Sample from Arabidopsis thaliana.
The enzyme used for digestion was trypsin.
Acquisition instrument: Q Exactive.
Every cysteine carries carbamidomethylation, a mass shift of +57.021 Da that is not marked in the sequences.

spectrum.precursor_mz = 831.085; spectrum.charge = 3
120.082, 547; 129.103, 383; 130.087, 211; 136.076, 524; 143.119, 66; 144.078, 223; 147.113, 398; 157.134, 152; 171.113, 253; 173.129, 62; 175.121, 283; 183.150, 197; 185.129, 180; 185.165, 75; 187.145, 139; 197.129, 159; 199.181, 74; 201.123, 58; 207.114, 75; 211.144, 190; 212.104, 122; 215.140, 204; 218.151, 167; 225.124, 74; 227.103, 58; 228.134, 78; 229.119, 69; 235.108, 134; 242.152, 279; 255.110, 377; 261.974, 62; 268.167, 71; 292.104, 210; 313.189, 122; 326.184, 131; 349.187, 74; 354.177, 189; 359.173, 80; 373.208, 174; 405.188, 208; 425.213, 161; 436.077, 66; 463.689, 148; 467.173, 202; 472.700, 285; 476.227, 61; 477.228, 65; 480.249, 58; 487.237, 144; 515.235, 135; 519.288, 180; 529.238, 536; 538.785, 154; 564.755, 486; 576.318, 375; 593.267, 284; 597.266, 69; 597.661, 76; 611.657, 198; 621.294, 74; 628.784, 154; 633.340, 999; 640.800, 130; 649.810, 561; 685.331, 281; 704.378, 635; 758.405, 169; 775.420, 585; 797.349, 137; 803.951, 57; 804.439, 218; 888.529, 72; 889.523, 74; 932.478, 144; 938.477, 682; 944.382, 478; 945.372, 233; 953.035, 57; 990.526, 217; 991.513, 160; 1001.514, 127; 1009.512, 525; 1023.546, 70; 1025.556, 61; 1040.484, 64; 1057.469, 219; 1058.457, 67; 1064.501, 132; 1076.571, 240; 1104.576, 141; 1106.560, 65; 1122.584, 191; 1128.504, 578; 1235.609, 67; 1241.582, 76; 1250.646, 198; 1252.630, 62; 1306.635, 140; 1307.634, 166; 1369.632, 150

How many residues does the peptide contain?
25 residues in total.

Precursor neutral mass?
The expression (m/z − 1.00728) × 3 evaluates to 2490.233 Da.

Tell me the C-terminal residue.
The residue is lysine (K).

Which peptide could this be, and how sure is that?
SATAHEEAM[+15.9949]LAIGALAYAAGPNFAK
Estimated confidence: high

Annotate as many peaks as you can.
y6 633.340
y9 938.477
y7 704.378
y8 775.420
b11 1128.504
b13++ 649.810
imm. F 120.082
b10++ 529.238
y10 1009.512
imm. Y 136.076
b11++ 564.755
b9 944.382
y1 147.113
y1-H2O 129.103
y5 576.318
b9++ 472.700
b14++ 685.331
AIG internal 242.152
IG internal 171.113
b10 1057.469
y1-NH3 130.087
y13 1250.646
y11 1122.584
LA internal 185.129
y2 218.151
LA-CO internal 157.134
b14 1369.632
b9-H2O++ 463.689
b8 797.349
AY internal 235.108
b11-CH4SO 1064.501
b13-H2O++ 640.800
PN internal 212.104
AIGA internal 313.189
PNF internal 359.173
b12 1241.582
AY-CO internal 207.114
b12++ 621.294
b6 597.266
IG-CO internal 143.119
y2-NH3 201.123

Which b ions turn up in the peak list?
b6, b8, b9, b10, b11, b12, b13 and b14.

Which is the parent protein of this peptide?
Importin subunit beta-1 (KPNB1, Q9FJD4), residues 619 to 643.